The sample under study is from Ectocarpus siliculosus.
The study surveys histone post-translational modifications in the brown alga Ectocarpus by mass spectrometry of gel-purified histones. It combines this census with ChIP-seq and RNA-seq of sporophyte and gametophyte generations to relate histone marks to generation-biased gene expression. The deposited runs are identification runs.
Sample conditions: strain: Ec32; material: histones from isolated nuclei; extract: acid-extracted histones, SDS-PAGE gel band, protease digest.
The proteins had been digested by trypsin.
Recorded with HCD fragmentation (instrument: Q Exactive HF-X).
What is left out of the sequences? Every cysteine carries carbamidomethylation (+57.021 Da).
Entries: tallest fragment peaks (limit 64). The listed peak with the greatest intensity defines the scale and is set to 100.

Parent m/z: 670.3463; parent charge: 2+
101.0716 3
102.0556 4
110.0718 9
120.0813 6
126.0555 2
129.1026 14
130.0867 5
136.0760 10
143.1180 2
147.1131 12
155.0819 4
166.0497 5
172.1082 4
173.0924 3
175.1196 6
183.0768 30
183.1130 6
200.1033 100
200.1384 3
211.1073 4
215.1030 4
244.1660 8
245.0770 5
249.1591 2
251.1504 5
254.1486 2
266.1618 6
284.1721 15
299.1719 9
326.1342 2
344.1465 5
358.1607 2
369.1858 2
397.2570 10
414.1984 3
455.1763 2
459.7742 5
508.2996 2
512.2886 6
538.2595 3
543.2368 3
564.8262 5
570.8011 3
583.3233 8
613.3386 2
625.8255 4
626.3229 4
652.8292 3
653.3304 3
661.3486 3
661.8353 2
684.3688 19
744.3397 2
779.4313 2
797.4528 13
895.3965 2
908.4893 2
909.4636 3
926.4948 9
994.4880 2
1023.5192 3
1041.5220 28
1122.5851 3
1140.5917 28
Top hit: AQVDELTADLHK (high)
Molecular formula: C57H94N16O21 | Precursor mass error: +0.1 ppm | Backbone bonds with an ion: 10 of 11 | Species: Ectocarpus siliculosus
Fragment ions: 147.1131 -> y1, 284.1721 -> y2, 397.2570 -> y3, 512.2886 -> y4, 583.3233 -> y5, 684.3688 -> y6, 797.4528 -> y7, 926.4948 -> y8, 1041.5220 -> y9, 1140.5917 -> y10, 570.8011 -> y10++, 200.1033 -> b2, 299.1719 -> b3, 414.1984 -> b4, 543.2368 -> b5, 129.1026 -> y1-H2O, 130.0867 -> y1-NH3, 266.1618 -> y2-H2O, 908.4893 -> y8-H2O, 909.4636 -> y8-NH3, 1023.5192 -> y9-H2O, 1122.5851 -> y10-H2O, 625.8255 -> y11-H2O++, 183.0768 -> b2-NH3, 172.1082 -> a2, 661.3486 -> precursor-H2O++, 661.8353 -> precursor-NH3++, 155.0819 -> internal TA-H2O, 173.0924 -> internal TA, 215.1030 -> internal VD, 245.0770 -> internal DE, 251.1504 -> internal LH, 326.1342 -> internal VDE-H2O, 344.1465 -> internal VDE, 358.1607 -> internal DEL, 101.0716 -> imm Q, 102.0556 -> imm E, 110.0718 -> imm H, 626.3229 -> y11-H2O++ M+1